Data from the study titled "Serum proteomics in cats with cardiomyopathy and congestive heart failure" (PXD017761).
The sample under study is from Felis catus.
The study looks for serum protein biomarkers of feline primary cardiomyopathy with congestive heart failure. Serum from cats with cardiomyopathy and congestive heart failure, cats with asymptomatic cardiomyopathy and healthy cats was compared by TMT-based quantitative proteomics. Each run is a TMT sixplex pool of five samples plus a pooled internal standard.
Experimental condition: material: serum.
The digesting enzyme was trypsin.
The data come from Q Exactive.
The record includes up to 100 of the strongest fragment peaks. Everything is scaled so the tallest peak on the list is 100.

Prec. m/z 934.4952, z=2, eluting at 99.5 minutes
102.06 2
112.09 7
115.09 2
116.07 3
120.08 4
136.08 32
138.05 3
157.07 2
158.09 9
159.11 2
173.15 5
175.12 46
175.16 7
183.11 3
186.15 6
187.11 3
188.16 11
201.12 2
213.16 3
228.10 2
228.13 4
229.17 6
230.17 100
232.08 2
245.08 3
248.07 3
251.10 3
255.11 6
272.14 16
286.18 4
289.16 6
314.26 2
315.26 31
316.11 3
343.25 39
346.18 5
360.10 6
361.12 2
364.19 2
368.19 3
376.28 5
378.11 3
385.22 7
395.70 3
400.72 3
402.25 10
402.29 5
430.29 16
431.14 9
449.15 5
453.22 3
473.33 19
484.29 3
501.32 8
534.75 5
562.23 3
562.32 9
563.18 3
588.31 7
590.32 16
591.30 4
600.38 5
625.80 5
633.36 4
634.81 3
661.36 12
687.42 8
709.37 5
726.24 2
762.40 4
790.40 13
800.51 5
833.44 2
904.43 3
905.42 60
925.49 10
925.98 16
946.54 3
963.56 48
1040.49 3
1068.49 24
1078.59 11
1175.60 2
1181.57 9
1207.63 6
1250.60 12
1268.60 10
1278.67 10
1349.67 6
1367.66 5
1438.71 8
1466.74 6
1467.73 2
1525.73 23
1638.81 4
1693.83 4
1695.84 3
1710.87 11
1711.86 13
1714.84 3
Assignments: 102.06 imm E | 112.09 imm R-NH3 | 136.08 imm Y | 158.09 y1-NH3 | 159.11 internal-SV-CO | 175.12 y1 | 183.11 internal-LS-H2O | 187.11 internal-SV | 201.12 internal-LS | 213.16 internal-VL | 228.13 internal-LN | 230.17 cleaved tag | 232.08 internal-C[Carbamidomethyl]A | 245.08 internal-ED | 248.07 internal-SC[Carbamidomethyl] | 272.14 y2-NH3 | 286.18 internal-SVV | 289.16 y2 | 315.26 a1 | 316.11 internal-AED | 343.25 b1 | 346.18 internal-YLS-H2O | 361.12 internal-C[Carbamidomethyl]AE | 364.19 internal-YLS | 385.22 y3-NH3 | 402.25 y3 | 402.29 a2 | 430.29 b2 | 484.29 y4-NH3 | 501.32 y4 | 562.32 a3 | 590.32 b3 | 600.38 y5 | 633.36 a4 | 661.36 b4 | 687.42 y6 | 762.40 a5 | 790.40 b5 | 905.42 b6 | 925.49 prec-H2O(2+) | 925.98 prec-NH3(2+) | 946.54 y8-NH3 | 963.56 y8 | 1040.49 a7 | 1068.49 b7 | 1078.59 y9 | 1181.57 b8 | 1207.63 y10 | 1250.60 b9-H2O | 1268.60 b9 | 1278.67 y11 | 1349.67 b10-H2O | 1367.66 b10 | 1438.71 y12 | 1466.74 b11 | 1525.73 y13
Possible peptides: {"[TMT6plex]-LSC[Carbamidomethyl]AEDYLSVVLNR": "almost certain, 99%"}
PTMs: a TMT 6/10/11-plex tag on the N-terminus and carbamidomethylation on C3
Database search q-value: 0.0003
Protein match: Albumin (ALB, P49064)
Species: Felis catus
Precursor neutral mass: 1866.976 Da
Order taken from the database: none